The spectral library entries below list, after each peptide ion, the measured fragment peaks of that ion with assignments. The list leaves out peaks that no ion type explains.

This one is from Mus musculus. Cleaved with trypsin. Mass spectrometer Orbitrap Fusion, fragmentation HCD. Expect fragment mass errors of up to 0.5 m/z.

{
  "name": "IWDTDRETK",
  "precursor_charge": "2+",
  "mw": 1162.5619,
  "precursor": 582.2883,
  "data": [[147.08, 15, "y1+"], [159.17, 12, "W immonium"], [248.20, 22, "y2+"], [272.25, 34, "a2+"], [300.16, 26, "b2+"], [359.21, 7, "y3-H2O+"], [375.24, 8, "y6++"], [415.23, 10, "b3+"], [525.75, 54, "y8++"], [573.34, 51, "precursor-H2O++"], [648.30, 6, "y5+"], [749.36, 21, "y6+"], [750.34, 13, "y6+ iso1"], [787.39, 9, "b6+"], [846.33, 8, "y7-H2O+"], [864.38, 100, "y7+"], [865.34, 39, "y7+ iso1"], [916.38, 17, "b7+"], [917.41, 9, "b7+ iso1"], [989.43, 4, "a8+"], [1017.46, 8, "b8+"], [1018.49, 5, "b8+ iso1"], [1032.52, 4, "y8-H2O+"], [1050.45, 28, "y8+"], [1051.44, 16, "y8+ iso1"]]
}
Probability: 99%

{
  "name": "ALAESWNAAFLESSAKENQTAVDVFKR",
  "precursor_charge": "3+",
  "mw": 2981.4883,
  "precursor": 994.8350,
  "data": [[157.16, 52, "a2+"], [159.07, 14, "W immonium"], [175.12, 16, "y1+"], [185.13, 64, "b2+"], [256.14, 37, "b3+"], [357.24, 7, "a4+"], [385.26, 15, "b4+"], [472.32, 11, "b5+"], [549.37, 11, "y4+"], [653.63, 8, "y11++"], [718.15, 11, "y12++"], [763.67, 14, "y6+"], [772.44, 11, "b7+"], [840.88, 24, "y15++"], [905.11, 38, "y16++"], [961.73, 39, "y17++"], [1035.24, 65, "y18++"], [1063.52, 16, "y9+"], [1070.79, 77, "y19++"], [1106.36, 65, "y20++"], [1162.96, 45, "y21++"], [1256.44, 79, "y22++"], [1299.90, 100, "y23++"], [1364.43, 39, "y24++"], [1399.98, 51, "y25++"]]
}
Probability: 99%

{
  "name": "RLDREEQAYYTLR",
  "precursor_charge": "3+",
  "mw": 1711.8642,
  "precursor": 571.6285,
  "data": [[129.09, 41, "a1+"], [136.12, 75, "Y immonium"], [157.09, 20, "y1-H2O+"], [175.10, 100, "y1+"], [400.30, 44, "b6++"], [464.29, 39, "b7++"], [499.79, 34, "b8++"], [552.27, 83, "y4+"], [581.22, 77, "b9++"], [664.74, 34, "y10++"], [704.58, 57, "b11-H2O++"], [713.54, 63, "b11++"], [770.10, 64, "b12++"], [779.04, 74, "y12++"], [910.49, 14, "b7-NH3+"], [914.53, 21, "y7+"], [915.52, 11, "y7+ iso1"], [980.42, 13, "b8-H2O+"], [1043.63, 9, "y8+"], [1144.45, 6, "b9-NH3+"]]
}
Probability: 99%

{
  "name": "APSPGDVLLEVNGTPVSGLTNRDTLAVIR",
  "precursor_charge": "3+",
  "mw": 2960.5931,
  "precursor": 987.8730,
  "data": [[169.12, 19, "b2+"], [175.13, 17, "y1+"], [256.13, 18, "b3+"], [369.17, 19, "y3-H2O+ or b8++"], [525.38, 13, "b6+"], [553.30, 12, "y5-H2O+"], [724.67, 13, "b15++"], [737.33, 14, "b8+"], [770.48, 21, "y7-NH3+"], [806.91, 25, "y15++"], [885.80, 26, "y17++"], [942.72, 87, "y18++"], [992.08, 40, "y19++"], [1056.74, 73, "y20++"], [1113.27, 100, "y21++"], [1169.85, 99, "y22++"], [1219.39, 43, "y23++"], [1277.00, 31, "y24++"], [1354.10, 60, "y26++"], [1397.46, 66, "y27++"]]
}
Probability: 99%